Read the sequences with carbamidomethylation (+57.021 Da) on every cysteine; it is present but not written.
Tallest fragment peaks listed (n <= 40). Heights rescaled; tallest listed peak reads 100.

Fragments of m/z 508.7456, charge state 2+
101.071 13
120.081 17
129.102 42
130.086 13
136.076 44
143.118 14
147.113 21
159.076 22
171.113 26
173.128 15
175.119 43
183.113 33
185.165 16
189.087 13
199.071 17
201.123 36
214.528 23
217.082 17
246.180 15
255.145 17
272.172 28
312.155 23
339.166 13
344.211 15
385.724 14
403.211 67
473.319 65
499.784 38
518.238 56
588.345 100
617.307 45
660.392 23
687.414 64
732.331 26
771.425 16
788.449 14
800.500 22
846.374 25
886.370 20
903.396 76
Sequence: LGNDVDMPR
P(correct): 0.99
Modified residues: none; Calculated monoisotopic mass: 1015.4757 Da; Bond coverage: 8 of 8; Order taken from the database: none
Fragment assignments:
| m/z | ion |
|---|---|
| 143.118 | a2 |
| 171.113 | b2 |
| 175.119 | y1 |
| 255.145 | y2-NH3 |
| 272.172 | y2 |
| 403.211 | y3 |
| 518.238 | y4 |
| 617.307 | y5 |
| 732.331 | y6 |
| 846.374 | y7 |
| 886.370 | y8-NH3 |
| 903.396 | y8 |

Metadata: Sample details: organism: microbial mat metagenome (Epsilon- and Gammaproteobacteria); material: filamentous microbial biofilm; setting: shallow-water marine gas vent, about 3 m depth; extract: total protein, Laemmli buffer and urea, in-gel trypsin digest; method: label-free nanoLC-MS/MS, C18, Q Exactive HF, data-dependent acquisition. Digestion was done with trypsin.